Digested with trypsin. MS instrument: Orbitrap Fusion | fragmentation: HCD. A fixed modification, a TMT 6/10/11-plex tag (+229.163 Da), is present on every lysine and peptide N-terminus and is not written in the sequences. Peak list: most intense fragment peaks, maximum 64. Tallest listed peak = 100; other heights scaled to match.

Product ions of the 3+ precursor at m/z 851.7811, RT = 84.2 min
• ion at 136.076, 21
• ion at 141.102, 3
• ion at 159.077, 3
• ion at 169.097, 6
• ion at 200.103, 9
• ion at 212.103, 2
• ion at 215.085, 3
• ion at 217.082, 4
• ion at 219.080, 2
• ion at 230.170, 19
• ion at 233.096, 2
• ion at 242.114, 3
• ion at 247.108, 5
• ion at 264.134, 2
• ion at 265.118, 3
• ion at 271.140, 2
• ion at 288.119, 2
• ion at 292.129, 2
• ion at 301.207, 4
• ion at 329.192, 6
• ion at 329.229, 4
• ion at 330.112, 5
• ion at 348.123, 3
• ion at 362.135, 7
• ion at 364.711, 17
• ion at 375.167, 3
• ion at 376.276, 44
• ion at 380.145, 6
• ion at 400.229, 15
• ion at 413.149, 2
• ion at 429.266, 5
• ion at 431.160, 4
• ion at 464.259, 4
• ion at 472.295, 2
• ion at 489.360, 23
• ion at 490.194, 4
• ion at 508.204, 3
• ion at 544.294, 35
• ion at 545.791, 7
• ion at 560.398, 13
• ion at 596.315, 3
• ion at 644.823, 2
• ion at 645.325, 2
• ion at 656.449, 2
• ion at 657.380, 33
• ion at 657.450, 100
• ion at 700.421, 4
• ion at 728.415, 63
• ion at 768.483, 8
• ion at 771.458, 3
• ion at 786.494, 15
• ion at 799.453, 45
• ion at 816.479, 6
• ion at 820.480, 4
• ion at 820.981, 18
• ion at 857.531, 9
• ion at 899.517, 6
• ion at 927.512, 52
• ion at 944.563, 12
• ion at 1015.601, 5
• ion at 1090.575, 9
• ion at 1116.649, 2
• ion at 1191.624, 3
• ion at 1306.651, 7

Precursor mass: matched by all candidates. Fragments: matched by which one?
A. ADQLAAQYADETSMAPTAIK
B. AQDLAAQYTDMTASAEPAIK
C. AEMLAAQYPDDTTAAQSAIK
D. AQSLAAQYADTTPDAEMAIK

Answer: B
In terms of matched b and y ions, the counts are 10 for A, 20 for B, 4 for C and 9 for D.

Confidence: 99%
Marked peaks:
m/z 376.276: y1
m/z 489.360: y2
m/z 560.398: y3
m/z 657.450: y4
m/z 329.229: y4^2+
m/z 786.494: y5
m/z 857.531: y6
m/z 944.563: y7
m/z 1015.601: y8
m/z 1116.649: y9
m/z 301.207: b1
m/z 429.266: b2
m/z 544.294: b3
m/z 657.380: b4
m/z 728.415: b5
m/z 799.453: b6
m/z 927.512: b7
m/z 1090.575: b8
m/z 1191.624: b9
m/z 1306.651: b10
m/z 768.483: y5-H2O
m/z 700.421: a5
m/z 771.458: a6
m/z 899.517: a7
m/z 141.102: int. PA-CO
m/z 159.077: int. AS
m/z 169.097: int. PA
m/z 200.103: int. AQ
m/z 215.085: int. MT-H2O
m/z 217.082: int. TD
m/z 233.096: int. MT
m/z 247.108: int. YT-H2O
m/z 264.134: int. QY-CO
m/z 265.118: int. YT
m/z 271.140: int. AAQ
m/z 288.119: int. SAE
m/z 292.129: int. QY
m/z 330.112: int. TDM-H2O
m/z 348.123: int. TDM
m/z 362.135: int. YTD-H2O
m/z 380.145: int. YTD
m/z 508.204: int. QYTD
m/z 136.076: immonium Y
m/z 230.170: tag ion